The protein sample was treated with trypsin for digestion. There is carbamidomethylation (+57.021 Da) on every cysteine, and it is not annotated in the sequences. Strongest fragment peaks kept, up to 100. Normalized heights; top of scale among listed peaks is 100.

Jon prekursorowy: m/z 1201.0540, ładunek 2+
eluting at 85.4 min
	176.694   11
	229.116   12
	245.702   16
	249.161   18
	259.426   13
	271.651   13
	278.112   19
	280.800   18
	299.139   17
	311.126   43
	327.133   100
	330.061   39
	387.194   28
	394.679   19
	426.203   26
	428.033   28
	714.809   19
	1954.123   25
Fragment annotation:
mz,ion
311.13,y2
327.13,b2
426.20,b3
299.14,a2
229.12,int(DI)
278.11,int(NY)
Shortlist:
1. YYVITGLSNNNYAFGNADIYE - 60%